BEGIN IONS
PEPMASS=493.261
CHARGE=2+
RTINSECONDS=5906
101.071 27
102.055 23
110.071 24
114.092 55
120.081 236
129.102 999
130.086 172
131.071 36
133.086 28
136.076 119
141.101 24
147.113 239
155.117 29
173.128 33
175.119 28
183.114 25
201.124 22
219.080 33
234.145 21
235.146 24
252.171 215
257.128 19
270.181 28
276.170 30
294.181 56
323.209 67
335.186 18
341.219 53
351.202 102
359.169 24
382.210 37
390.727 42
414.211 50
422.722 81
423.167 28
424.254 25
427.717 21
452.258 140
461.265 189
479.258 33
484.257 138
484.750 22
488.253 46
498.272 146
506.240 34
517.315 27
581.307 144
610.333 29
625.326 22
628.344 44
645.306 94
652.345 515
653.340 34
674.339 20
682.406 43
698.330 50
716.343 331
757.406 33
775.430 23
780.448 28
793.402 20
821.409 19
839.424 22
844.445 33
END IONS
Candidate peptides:
  [+27.9949]-IKAM[+15.9949]FGFK - probable, 90%
Explained intensity: 79%
Cleavages seen: 7 of 7
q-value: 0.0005
Organism: Saccharomyces cerevisiae
Observed mass: 984.507 Da
Residues whose order the peaks leave open: none
Peaks accounted for:
mz,ion
114.092,a1
120.081,Imm-F
129.102,y1-H2O
130.086,y1-NH3
147.113,y1
219.080,AM[+15.9949] internal
252.171,b2-H2O
270.181,b2
276.170,y2-H2O
294.181,y2
323.209,b3-H2O
341.219,b3
351.202,y3
390.727,y7-CH4SO++
414.211,y7-NH3++
422.722,y7++
423.167,AM[+15.9949]FG internal
424.254,b4-CH4SO
461.265,prec-CH4SO++
484.257,prec-H2O++
484.750,prec-NH3++
488.253,b4
498.272,y4
581.307,y5-CH4SO
628.344,b6-CH4SO
645.306,y5
652.345,y6-CH4SO
674.339,b6-H2O
716.343,y6
821.409,b7-H2O
844.445,y7

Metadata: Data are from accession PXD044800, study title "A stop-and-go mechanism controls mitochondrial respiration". The sample was prepared from Saccharomyces cerevisiae. Experimental condition: material: mitochondria. Protease: trypsin. The instrument was Orbitrap Exploris 480.